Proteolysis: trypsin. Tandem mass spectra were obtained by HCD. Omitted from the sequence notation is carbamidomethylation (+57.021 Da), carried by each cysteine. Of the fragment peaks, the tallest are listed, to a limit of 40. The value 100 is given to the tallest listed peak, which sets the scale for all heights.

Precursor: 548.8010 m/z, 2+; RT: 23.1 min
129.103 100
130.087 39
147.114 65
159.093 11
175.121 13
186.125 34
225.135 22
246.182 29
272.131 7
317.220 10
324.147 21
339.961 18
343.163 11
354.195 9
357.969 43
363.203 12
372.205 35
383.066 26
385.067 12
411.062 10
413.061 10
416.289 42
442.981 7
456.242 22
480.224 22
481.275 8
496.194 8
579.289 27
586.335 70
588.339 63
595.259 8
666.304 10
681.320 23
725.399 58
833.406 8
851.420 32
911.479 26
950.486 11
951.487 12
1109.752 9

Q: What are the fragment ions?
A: 129.103 is y1-H2O, 130.087 is y1-NH3, 147.114 is y1, 159.093 is imm. W, 186.125 is b2, 246.182 is y2, 317.220 is y3, 324.147 is int. WH, 343.163 is int. GDVA, 354.195 is b3-H2O, 363.203 is y7 2+, 372.205 is b3, 416.289 is y4, 456.242 is y8 2+, 496.194 is int. WHGD, 588.339 is y6, 681.320 is b6, 725.399 is y7, 833.406 is b8-H2O, 851.420 is b8, 911.479 is y8, 950.486 is b9, 951.487 is b9 iso1

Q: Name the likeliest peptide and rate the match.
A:
#1 GKWHGDVAVK	secure